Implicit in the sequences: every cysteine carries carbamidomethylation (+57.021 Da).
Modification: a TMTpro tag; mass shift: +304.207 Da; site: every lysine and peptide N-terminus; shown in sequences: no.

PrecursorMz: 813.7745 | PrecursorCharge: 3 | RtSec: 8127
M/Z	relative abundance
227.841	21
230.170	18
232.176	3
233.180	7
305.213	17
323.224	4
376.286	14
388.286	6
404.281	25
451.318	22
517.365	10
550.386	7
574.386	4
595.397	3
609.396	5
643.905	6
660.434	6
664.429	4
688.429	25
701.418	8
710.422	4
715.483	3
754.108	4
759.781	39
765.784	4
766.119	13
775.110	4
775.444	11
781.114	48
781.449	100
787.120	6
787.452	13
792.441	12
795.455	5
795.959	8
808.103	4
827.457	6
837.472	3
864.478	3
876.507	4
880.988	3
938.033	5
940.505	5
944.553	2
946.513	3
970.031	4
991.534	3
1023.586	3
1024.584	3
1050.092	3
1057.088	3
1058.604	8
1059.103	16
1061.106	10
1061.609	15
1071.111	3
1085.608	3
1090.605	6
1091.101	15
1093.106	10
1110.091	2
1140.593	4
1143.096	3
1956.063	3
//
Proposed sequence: VLGNPKS[Phospho]DEM[Oxidation]NVK 99%
Elemental formula: C84[13C]21H179N20[15N]6O34PS
Precursor error: -1.9 ppm
Matched intensity: 52%
Bond coverage: 9 of 12
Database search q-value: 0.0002
Source protein: Myosin light polypeptide 6 (MYL6, P60660)
Position in protein: 51-63
Precursor neutral mass: 2438.302 Da
Residues whose order the peaks leave open: P5-K6, S7-D8, E9-M10
Identified fragments:
- p-98(3+) isotope, 781.449
- p-98(3+), 781.114
- b(1), 404.281
- b(4), 688.429
- y(1), 451.318
- intact tag, 305.213
- a(1), 376.286
- p-64(3+), 792.441
- b(2), 517.365
- b(8)-98(2+), 701.418
- y(2), 550.386
- b(7)-98(2+), 643.905
- a(4), 660.434
- y(9)-98(2+), 827.457
- b(6)(2+), 609.396
- y(5), 940.505
- y(3), 664.429
- y(5)-64, 876.507
- p-17(3+), 808.103
- b(3), 574.386
- y(6)-64, 991.534

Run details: The sample was prepared from Homo sapiens. Proteolysis: trypsin. Precursor fragmentation: HCD.